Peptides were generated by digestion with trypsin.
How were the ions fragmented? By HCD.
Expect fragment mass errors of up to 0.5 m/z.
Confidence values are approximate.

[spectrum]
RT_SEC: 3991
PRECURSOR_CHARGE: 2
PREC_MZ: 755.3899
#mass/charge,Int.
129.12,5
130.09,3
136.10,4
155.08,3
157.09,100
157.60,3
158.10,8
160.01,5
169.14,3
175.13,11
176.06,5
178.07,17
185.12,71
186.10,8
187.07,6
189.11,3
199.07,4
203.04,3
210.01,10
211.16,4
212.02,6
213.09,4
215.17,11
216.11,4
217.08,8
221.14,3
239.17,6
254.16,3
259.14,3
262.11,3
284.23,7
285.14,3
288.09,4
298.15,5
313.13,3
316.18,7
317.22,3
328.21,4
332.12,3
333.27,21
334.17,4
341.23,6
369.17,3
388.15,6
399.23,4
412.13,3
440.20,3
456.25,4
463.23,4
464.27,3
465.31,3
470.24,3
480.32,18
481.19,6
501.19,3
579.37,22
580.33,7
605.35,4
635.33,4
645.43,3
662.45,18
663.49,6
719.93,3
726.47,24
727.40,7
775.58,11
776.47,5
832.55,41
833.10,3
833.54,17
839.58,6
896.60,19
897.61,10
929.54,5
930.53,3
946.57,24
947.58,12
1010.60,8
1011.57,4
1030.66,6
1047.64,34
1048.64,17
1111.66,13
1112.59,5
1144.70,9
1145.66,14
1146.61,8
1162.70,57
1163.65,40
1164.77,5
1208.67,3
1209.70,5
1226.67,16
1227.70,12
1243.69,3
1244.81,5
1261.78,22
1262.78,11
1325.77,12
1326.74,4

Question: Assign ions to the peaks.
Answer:
m/z 175.13: y1 +R
m/z 333.27: y3 +GT
m/z 480.32: y4 +F
m/z 579.37: y5 +V
m/z 726.47: y6 +M(ox)
m/z 839.58: y7 +I
m/z 896.60: y8 +G
m/z 1010.60: y9 +N
m/z 1111.66: y10 +T
m/z 1226.67: y11 +D
m/z 1325.77: y12 +V
m/z 719.93: y13^2 +I
m/z 185.12: b2 +AI
m/z 284.23: b3 +V
m/z 399.23: b4 +D
m/z 1030.66: b10
m/z 1208.67: y11-H2O
m/z 1209.70: y11-NH3
m/z 157.09: a2 or y1-H2O
m/z 481.19: y4+i
m/z 580.33: y5+i
m/z 727.40: y6+i
m/z 897.61: y8+i
m/z 1011.57: y9+i
m/z 1112.59: y10+i
m/z 1227.70: y11+i
m/z 1326.74: y12+i

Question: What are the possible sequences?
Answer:
#1 AIVDTNGIM(ox)VFGTR (0.99)

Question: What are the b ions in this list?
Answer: b2, b3, b4 and b10.